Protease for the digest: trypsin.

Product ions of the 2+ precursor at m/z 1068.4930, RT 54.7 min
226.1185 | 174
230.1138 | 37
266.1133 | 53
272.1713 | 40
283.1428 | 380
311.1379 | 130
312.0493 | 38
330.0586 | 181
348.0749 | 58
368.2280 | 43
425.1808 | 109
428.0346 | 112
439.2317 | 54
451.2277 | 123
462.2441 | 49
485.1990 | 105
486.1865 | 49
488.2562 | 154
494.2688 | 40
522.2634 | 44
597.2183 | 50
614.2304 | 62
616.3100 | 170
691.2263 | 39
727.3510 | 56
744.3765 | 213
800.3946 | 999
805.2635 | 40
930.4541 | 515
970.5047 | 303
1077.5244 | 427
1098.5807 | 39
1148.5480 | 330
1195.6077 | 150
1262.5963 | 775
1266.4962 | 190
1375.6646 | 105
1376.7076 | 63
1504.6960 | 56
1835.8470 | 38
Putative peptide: QTASDEEINAFWQQNQAR
Probability correct: 99%
PTMs: none; Theoretical neutral mass: 2134.9668 Da; Intensity explained: 52%; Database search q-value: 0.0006; Observed mass: 2134.971 Da; Residues the ladder does not order: Q1-T2, S4-E7, N15-R18
Fragment ions: 488.2562 (y4), 616.3100 (y5 +Q), 744.3765 (y6 +Q), 930.4541 (y7 +W), 1077.5244 (y8 +F), 1148.5480 (y9 +A), 1262.5963 (y10 +N), 1375.6646 (y11 +I), 1835.8470 (y15), 230.1138 (b2 +QT), 727.3510 (y6-NH3), 283.1428 (b3-H2O), 485.1990 (b5-H2O), 486.1865 (b5-NH3), 614.2304 (b6-H2O)